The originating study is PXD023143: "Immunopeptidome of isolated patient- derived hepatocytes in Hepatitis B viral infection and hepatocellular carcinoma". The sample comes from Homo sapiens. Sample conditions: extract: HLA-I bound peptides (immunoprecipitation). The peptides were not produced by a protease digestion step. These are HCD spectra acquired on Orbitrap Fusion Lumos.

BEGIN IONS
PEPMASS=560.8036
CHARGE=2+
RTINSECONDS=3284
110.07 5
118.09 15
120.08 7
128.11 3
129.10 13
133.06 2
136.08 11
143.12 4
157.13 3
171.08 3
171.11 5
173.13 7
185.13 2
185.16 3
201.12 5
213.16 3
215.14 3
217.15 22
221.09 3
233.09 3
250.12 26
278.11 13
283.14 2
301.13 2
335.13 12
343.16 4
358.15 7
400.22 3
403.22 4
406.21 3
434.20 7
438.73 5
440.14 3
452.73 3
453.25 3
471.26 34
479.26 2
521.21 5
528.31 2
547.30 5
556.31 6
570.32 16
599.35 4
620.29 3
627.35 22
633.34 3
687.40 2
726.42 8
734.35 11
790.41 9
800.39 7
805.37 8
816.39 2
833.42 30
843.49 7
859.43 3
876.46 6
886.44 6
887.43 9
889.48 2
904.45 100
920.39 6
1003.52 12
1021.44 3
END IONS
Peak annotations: 118.09 (y1), 217.15 (y2), 687.40 (y7), 843.49 (y9), 278.11 (b2), 335.13 (b3), 434.20 (b4), 734.35 (b7), 833.42 (b8), 904.45 (b9), 452.73 (b9++), 1003.52 (b10), 816.39 (b8-NH3), 886.44 (b9-H2O), 887.43 (b9-NH3), 250.12 (a2), 406.21 (a4), 876.46 (a9), 143.12 (internal VA-CO), 171.11 (internal VA), 221.09 (internal YG), 343.16 (internal GDVA), 400.22 (internal VKGD), 136.08 (imm Y)
Matches:
* NYGVKGDVAVV - 99%
Molecular formula: C50H81N13O16; Monoisotopic mass: 1119.5924 Da; Backbone bonds with an ion: 7 of 10; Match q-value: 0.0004; From protein: Trifunctional enzyme subunit alpha, mitochondrial (HADHA, P40939); Protein positions: 42-52; Observed mass: 1119.593 Da; Order taken from the database: N1-Y2, K5-D7